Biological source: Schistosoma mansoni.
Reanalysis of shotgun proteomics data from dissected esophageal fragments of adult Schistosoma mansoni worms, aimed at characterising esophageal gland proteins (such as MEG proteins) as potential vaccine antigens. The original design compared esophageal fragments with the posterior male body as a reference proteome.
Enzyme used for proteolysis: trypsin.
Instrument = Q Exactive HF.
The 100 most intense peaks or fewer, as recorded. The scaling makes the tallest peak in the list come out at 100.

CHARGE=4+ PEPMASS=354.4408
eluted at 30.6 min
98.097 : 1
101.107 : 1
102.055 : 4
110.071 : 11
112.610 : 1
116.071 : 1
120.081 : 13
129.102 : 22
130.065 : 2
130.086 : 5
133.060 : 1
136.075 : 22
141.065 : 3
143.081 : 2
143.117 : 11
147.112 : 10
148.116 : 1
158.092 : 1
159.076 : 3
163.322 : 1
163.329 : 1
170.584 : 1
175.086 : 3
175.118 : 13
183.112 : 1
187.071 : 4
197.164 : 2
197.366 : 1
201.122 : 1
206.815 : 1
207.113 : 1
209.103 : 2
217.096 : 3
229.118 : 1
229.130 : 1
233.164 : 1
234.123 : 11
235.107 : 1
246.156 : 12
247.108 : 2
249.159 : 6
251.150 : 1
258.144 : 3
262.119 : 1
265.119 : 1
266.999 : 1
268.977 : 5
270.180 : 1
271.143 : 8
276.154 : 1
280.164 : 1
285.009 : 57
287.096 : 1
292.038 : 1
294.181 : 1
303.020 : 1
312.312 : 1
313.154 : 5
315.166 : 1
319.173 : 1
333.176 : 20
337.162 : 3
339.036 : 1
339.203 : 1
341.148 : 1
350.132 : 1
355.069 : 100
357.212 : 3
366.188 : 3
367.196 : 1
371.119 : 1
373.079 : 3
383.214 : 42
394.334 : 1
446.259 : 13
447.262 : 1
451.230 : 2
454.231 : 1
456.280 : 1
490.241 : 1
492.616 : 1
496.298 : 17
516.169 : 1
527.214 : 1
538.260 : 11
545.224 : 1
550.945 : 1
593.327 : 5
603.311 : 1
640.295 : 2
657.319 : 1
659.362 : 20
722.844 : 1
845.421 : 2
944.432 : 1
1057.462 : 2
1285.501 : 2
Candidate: VKLDNGEYIHAR - confident, 99%
Mods: none; Chemical formula: C62H99N19O19; Error: -1.7 ppm; Bonds covered: 7 of 11; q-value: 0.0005; Order not shown by the fragments: V1-D4, G6-E7
Marked peaks:
y3	383.21
Y immonium	136.08
y5	659.36
y4	496.30
y1	175.12
y2	246.16
H immonium	110.07
E immonium	102.06
y3-NH3	366.19
internal-KLD	357.21
y7	845.42
y9-NH3	1057.46
b4	456.28
internal-GEY	350.13
y1-NH3	158.09
K immonium	101.11
internal-DNG	287.10
y2-NH3	229.13